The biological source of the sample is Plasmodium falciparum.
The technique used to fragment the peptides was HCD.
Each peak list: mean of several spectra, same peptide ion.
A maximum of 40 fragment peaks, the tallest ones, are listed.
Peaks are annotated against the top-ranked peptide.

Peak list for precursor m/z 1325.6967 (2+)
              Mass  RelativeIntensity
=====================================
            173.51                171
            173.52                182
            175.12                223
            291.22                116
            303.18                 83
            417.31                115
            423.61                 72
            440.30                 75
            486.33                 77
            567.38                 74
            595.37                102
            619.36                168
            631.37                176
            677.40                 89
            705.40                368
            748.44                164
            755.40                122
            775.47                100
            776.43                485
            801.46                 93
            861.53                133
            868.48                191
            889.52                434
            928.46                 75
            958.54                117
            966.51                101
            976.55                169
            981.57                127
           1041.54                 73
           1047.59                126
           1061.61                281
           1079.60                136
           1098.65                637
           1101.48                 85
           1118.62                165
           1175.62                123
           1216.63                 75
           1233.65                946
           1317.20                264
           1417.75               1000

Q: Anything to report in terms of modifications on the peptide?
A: Yes - an iTRAQ 4-plex tag on the N-terminus, an iTRAQ 4-plex tag on K1 and carbamidomethylation on C2.

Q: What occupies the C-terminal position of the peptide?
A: Arginine (R)

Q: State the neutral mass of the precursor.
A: 2649.379 Da, where the mass equals 2 times (m/z − 1.00728).

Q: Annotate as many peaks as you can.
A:
| m/z | ion |
|---|---|
| 175.12 | y1 +R |
| 303.18 | y2 +Q |
| 801.46 | y7 |
| 1061.61 | y9 +LF |
| 1417.75 | y13 |
| 417.31 | b1 +[iTRAQ4plex]-K[iTRAQ4plex] |
| 705.40 | b3 +C[Carbamidomethyl]Q |
| 776.43 | b4 +A |
| 889.52 | b5 +L |
| 976.55 | b6 +S |
| 1047.59 | b7 +A |
| 1118.62 | b8 +A |
| 1233.65 | b9 +D |
| 958.54 | b6-H2O |
| 1216.63 | b9-NH3 |
| 677.40 | a3 |
| 748.44 | a4 |
| 861.53 | a5 |
| 1317.20 | precursor-NH3^2+ |

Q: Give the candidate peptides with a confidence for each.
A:
- [iTRAQ4plex]-K[iTRAQ4plex]C[Carbamidomethyl]QALSAADPGSDLFSVQALQR | confident